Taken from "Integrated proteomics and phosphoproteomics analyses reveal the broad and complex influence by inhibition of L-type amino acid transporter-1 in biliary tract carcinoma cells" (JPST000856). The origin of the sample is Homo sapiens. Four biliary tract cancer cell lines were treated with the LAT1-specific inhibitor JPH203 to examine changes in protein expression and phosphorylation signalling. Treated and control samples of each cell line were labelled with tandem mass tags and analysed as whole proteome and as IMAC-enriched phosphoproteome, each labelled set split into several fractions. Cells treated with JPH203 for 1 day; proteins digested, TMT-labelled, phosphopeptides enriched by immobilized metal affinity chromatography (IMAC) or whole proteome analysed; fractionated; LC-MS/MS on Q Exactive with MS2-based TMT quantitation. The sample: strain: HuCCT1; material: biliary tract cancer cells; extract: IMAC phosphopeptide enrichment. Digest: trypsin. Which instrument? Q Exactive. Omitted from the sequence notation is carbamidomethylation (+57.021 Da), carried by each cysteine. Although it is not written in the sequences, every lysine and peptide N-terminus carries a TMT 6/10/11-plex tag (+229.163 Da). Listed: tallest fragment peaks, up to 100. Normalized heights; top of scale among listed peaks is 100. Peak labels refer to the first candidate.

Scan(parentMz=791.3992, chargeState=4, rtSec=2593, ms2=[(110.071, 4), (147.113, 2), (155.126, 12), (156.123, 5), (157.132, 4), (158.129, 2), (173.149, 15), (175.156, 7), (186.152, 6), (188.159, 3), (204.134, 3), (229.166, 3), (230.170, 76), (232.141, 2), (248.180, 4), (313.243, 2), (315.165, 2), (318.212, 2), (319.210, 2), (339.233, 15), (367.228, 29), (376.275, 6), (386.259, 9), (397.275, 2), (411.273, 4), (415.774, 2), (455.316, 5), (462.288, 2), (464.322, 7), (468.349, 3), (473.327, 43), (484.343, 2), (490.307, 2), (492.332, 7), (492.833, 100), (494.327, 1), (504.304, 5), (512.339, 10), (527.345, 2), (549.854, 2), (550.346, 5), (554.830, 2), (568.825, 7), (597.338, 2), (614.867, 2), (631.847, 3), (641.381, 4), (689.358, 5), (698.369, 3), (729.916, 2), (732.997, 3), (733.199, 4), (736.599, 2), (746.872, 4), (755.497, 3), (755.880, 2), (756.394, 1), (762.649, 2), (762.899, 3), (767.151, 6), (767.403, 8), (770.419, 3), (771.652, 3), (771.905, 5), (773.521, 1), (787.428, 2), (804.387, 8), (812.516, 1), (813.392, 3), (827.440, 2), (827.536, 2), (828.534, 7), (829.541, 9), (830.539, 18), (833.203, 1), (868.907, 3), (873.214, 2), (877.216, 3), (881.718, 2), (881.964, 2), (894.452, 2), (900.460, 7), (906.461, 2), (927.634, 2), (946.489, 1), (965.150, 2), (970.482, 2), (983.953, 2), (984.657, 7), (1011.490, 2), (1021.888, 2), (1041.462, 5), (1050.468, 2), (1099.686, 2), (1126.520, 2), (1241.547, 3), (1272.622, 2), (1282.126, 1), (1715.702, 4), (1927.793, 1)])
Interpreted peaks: 110.071 (Imm-H), 230.170 (intact tag), 339.233 (a1), 367.228 (b1), 376.275 (y1), 411.273 (b3++), 455.316 (y2-H2O), 464.322 (y4++), 473.327 (y2), 492.833 (y5++), 504.304 (b5++), 512.339 (internal PKG), 549.854 (y6++), 568.825 (b6++), 597.338 (b7++), 631.847 (b8-H3PO4++), 641.381 (internal PKGE), 689.358 (b9-H3PO4++), 746.872 (b10-H3PO4++), 770.419 (internal PKGEE), 804.387 (b11-H3PO4++), 827.440 (internal PKGEEG), 868.907 (b12-H3PO4++), 927.634 (y4), 983.953 (b14-H3PO4++), 984.657 (y5)
Suggested sequence: HPKGEEGS[Phospho]DDDETENGPKPK (near certain, 99%)
Modified residues: phosphorylation on S8; Elemental formula: C120[13C]16H217N30[15N]4O49P; Calculated monoisotopic mass: 3161.5689 Da; Precursor error: -0.4 ppm; Share of listed intensity explained: 58%; Backbone bonds with an ion: 10 of 19; From protein: RNA polymerase-associated protein CTR9 homolog (CTR9, Q6PD62); Protein's organism: Homo sapiens; Measured neutral mass: 3161.568 Da; Residues the ladder does not order: P2-K3, G4-E5, S8-E14, P17-K18